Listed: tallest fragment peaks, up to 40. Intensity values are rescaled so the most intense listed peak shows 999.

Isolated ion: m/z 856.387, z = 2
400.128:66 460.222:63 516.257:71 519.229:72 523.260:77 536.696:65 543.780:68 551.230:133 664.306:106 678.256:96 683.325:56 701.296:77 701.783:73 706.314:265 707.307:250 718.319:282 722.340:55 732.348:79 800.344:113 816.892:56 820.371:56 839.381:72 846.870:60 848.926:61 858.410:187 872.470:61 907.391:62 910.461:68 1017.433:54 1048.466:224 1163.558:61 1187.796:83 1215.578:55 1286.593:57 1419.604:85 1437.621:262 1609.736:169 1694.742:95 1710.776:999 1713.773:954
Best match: IYC(+57.02)NINEVC(+57.02)HYAR (medium, 80%)
Neutral mass: 1710.759 Da
Interpreted peaks:
- y11(2+), 718.32
- y5, 706.31
- y8, 1048.47
- b4, 551.23
- b5, 664.31
- b7, 907.39

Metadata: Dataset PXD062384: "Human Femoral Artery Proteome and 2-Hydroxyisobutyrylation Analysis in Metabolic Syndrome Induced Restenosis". Sample: Homo sapiens. Proteolytic enzyme: trypsin. Instrument used: timsTOF Pro. Processing: isotope clusters collapsed and converted to charge 1; other peaks left as measured.